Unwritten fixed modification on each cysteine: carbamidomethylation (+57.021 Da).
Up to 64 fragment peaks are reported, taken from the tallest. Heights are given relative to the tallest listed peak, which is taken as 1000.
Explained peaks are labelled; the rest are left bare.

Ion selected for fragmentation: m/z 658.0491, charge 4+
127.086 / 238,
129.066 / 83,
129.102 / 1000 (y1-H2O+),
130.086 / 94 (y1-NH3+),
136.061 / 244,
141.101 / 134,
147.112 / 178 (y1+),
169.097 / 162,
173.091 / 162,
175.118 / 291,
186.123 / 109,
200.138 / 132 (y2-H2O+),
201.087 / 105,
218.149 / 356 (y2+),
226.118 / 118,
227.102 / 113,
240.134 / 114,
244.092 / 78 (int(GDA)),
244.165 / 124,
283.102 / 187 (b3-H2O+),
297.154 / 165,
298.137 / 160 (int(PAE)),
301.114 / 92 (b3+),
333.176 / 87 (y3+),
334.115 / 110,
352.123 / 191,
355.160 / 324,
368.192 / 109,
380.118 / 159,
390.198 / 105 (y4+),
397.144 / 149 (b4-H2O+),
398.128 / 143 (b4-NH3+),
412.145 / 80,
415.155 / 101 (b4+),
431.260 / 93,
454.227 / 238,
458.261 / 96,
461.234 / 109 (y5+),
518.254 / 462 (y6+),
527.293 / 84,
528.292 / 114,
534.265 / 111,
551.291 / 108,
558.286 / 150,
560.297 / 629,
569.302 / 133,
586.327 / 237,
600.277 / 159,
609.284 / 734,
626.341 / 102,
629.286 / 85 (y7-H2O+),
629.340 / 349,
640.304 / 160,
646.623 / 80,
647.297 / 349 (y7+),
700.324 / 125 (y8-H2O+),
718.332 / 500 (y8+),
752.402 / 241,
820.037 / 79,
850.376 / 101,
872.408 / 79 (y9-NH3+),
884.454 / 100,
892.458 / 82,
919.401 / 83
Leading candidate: EGNNPAENGDAKTDQAQK(carb)AEGAGDAK (prob. 0.80); else EGNNPAENGDAK(carb)TDQAQKAEGAGDAK (prob. 0.05)
Localization is not certain.
Species: Homo sapiens

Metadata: The sample derives from Homo sapiens. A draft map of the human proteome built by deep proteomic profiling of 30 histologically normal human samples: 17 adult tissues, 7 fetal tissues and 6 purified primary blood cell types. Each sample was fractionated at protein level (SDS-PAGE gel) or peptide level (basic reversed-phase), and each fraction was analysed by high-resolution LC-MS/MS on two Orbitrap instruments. Conditions of this sample: clinical group: histologically normal; time: fetal; material: testis; extract: basic reversed-phase peptide fractionation; method: basic reversed-phase fractionation, LTQ Orbitrap Elite; fraction: 17. Enzyme used for proteolysis: trypsin. Method used for fragmentation: HCD.